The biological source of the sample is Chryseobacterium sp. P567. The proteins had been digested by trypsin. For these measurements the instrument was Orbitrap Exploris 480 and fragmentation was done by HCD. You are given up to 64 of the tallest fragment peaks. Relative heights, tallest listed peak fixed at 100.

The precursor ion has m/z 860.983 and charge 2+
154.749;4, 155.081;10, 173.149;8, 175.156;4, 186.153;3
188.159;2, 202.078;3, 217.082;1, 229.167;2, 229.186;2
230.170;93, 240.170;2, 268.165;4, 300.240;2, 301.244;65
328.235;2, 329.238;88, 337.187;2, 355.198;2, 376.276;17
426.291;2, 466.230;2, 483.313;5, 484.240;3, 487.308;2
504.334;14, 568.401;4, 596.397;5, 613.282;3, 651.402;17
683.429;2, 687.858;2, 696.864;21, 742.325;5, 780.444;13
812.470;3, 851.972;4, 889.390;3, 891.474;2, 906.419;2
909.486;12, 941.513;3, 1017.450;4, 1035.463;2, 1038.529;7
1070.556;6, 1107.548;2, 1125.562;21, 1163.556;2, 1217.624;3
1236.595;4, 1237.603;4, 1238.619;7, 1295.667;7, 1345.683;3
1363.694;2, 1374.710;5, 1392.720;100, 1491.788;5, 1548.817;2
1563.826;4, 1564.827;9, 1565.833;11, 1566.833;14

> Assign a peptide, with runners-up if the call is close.
[TMT6plex]-VPGISEEEFQK[TMT6plex]
Certainty: 0.99

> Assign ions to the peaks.
376.276 y1+ +K[TMT6plex]
504.334 y2+ +Q
651.402 y3+ +F
780.444 y4+ +E
909.486 y5+ +E
1038.529 y6+ +E
1125.562 y7+ +S
1295.667 y9+ +GI
1392.720 y10+ +P
696.864 y10++
329.238 b1+ +[TMT6plex]-V
426.291 b2+ +P
483.313 b3+ +G
596.397 b4+ +I
683.429 b5+ +S
812.470 b6+ +E
941.513 b7+ +E
1070.556 b8+ +E
1217.624 b9+ +F
1345.683 b10+ +Q
487.308 y2-NH3+
891.474 y5-H2O+
1107.548 y7-H2O+
1374.710 y10-H2O+
687.858 y10-H2O++
301.244 a1+
568.401 a4+
851.972 p-H2O++
155.081 internal PG
217.082 internal SE
268.165 internal PGI
355.198 internal PGIS
484.240 internal PGISE
613.282 internal PGISEE
230.170 cleaved tag

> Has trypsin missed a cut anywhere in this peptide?
No missed cleavages.